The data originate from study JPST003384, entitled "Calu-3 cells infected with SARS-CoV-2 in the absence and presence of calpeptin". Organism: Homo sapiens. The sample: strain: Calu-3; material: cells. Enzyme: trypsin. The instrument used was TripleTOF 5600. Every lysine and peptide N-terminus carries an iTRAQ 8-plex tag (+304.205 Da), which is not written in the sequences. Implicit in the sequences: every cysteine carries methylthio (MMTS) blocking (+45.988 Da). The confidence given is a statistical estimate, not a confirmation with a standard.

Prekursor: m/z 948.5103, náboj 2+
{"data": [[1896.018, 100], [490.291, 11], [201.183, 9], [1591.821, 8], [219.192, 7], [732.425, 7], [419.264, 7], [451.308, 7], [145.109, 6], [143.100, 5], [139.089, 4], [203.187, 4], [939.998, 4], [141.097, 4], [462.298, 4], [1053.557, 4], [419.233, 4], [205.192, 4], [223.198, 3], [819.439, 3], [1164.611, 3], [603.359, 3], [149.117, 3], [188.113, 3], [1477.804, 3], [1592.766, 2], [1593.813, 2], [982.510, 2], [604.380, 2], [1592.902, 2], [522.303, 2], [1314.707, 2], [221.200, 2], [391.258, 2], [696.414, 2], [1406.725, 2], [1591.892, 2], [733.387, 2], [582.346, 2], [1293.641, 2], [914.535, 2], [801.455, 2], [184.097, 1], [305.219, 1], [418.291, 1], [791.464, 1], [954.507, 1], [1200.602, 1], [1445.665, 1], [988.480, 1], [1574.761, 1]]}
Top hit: NALESYAFNMK (very strong, 99%)
Mods: only the fixed ones
Formula: C71[13C]14H134N20[15N]2O24S
Explained intensity: 56%
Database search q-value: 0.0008
Order taken from the database: N1-A2, N9-K11
Interpreted peaks: 391.258 [a1] | 462.298 [a2] | 490.291 [b2] | 696.414 [y3] | 732.425 [b4] | 801.455 [b5-H2O] | 819.439 [b5] | 939.998 [p-NH3++] | 982.510 [b6] | 1053.557 [b7] | 1164.611 [y7] | 1200.602 [b8] | 1293.641 [y8] | 1406.725 [y9] | 1896.018 [p]